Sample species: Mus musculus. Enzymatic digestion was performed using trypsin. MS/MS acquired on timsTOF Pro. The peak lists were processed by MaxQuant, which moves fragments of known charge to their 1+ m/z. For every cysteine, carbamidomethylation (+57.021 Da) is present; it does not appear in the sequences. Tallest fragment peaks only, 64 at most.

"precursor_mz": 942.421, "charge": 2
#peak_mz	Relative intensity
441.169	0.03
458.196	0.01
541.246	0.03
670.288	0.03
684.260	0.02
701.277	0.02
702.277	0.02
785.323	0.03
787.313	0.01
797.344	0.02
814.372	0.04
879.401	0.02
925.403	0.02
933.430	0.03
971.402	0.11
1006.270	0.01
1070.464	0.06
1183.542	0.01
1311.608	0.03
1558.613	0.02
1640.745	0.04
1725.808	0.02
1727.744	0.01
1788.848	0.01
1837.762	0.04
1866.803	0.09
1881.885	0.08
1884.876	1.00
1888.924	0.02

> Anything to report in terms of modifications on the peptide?
None to report.

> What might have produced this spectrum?
NETNNQIVWDEHDNR
ID confidence: 0.99
Not ruled out: none close

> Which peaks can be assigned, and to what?
* 541.246 = y4
* 670.288 = y5
* 785.323 = y6
* 971.402 = y7
* 1070.464 = y8
* 1183.542 = y9
* 1311.608 = y10
* 1640.745 = y13
* 701.277 = b6
* 814.372 = b7
* 441.169 = b4-H2O
* 684.260 = b6-NH3
* 797.344 = b7-NH3
* 933.430 = precursor-H2O²⁺
* 458.196 = TNNQ internal

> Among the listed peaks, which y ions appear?
y4, y5, y6, y7, y8, y9, y10 and y13.

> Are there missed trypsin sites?
None.

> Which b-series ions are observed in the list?
b6 and b7.

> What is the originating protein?
Tektin-2 (Tekt2, Q922G7), residues 47 to 61.